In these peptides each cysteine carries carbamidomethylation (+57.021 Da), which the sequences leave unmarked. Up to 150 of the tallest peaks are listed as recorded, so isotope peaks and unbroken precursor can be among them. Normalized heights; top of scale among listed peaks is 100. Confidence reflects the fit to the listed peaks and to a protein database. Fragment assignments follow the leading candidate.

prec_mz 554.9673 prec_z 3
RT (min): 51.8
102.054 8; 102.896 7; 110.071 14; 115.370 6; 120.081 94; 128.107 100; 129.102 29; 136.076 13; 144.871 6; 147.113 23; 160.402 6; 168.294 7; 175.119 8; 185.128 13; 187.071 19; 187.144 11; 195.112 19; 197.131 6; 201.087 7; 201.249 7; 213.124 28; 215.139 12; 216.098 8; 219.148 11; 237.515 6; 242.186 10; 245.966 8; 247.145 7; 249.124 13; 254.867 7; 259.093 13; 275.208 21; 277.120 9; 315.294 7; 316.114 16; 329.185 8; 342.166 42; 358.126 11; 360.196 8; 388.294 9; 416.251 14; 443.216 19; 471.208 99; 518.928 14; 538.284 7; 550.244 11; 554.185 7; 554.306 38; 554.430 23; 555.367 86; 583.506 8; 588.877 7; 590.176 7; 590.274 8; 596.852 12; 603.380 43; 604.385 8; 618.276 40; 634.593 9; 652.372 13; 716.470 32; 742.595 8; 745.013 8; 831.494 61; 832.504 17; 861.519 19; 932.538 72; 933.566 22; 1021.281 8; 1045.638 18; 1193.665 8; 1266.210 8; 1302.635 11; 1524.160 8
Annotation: 102.054: Imm-E; 120.081: Imm-F; 128.107: a1; 129.102: y1-H2O; 147.113: y1; 185.128: a2; 187.071: int GE; 187.144: int LT-CO; 195.112: b2-H2O; 213.124: b2; 215.139: int LT; 216.098: int SQ; 242.186: int LK; 249.124: int EF-CO; 259.093: int EE; 275.208: y2; 277.120: int EF; 316.114: int GEE; 329.185: int LSQ; 342.166: b3; 388.294: y3; 416.251: y7++; 443.216: a4; 471.208: b4; 596.852: y10++; 603.380: y5; 604.385: y5 isotope; 618.276: b5; 652.372: y11-H2O++; 716.470: y6; 831.494: y7; 832.504: y7 isotope; 932.538: y8
Peptide matches:
1. [+42.0106]-IGEEFLTDLSQLKK	confident
Modified residues: acetylation on the N-terminus | Elemental formula: C75H123N17O25 | Monoisotopic mass: 1661.8876 Da | Precursor mass error: -4.5 ppm | Explained intensity: 65% | Bond coverage: 11 of 13 | Species: Homo sapiens | Residues whose order the peaks leave open: I1-G2, S10-Q11

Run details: Derived from Homo sapiens. The proteins were cleaved with trypsin. Frag. method: HCD.